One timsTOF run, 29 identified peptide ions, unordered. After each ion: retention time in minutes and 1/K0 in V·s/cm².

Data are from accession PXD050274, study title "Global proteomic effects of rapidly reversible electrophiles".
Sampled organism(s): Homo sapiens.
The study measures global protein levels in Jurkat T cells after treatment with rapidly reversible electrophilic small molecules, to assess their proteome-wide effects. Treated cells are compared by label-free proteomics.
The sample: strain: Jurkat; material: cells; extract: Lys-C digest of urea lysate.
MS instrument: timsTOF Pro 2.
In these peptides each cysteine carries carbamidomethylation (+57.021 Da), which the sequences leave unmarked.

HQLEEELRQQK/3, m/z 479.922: 17.5 min, 1/K0 0.795
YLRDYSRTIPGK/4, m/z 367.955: 20.7 min, 1/K0 0.723
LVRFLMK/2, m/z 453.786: 27.7 min, 1/K0 0.821
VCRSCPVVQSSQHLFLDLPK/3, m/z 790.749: 33.4 min, 1/K0 1.047
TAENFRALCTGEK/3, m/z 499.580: 22.5 min, 1/K0 0.781
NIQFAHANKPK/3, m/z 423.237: 16.0 min, 1/K0 0.731
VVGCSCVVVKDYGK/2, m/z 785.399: 22.7 min, 1/K0 1.056
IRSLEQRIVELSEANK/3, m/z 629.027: 30.7 min, 1/K0 0.865
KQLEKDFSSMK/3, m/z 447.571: 18.4 min, 1/K0 0.774
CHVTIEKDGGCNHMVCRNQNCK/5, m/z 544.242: 15.3 min, 1/K0 0.849
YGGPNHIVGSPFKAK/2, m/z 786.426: 22.9 min, 1/K0 1.037
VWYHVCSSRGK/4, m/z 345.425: 18.9 min, 1/K0 0.707
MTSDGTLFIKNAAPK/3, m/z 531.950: 31.5 min, 1/K0 0.844
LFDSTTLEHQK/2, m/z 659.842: 24.4 min, 1/K0 0.999
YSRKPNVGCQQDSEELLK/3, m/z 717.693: 21.1 min, 1/K0 0.918
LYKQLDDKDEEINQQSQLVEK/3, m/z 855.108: 25.0 min, 1/K0 0.980
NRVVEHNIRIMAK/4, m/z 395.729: 18.5 min, 1/K0 0.724
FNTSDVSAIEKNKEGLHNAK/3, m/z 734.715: 23.1 min, 1/K0 0.985
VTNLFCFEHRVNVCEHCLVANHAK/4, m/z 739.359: 30.4 min, 1/K0 0.941
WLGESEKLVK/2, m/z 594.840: 26.4 min, 1/K0 0.955
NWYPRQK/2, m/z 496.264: 18.5 min, 1/K0 0.826
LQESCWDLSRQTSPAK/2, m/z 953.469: 25.9 min, 1/K0 1.162
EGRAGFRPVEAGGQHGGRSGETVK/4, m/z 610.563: 15.3 min, 1/K0 0.879
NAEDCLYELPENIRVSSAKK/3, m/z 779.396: 31.7 min, 1/K0 0.931
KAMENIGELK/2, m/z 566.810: 21.5 min, 1/K0 0.911
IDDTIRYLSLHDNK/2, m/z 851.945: 28.2 min, 1/K0 1.088
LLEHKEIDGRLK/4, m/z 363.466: 18.8 min, 1/K0 0.722
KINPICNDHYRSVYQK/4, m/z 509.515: 20.2 min, 1/K0 0.816
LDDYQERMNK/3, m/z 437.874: 17.7 min, 1/K0 0.758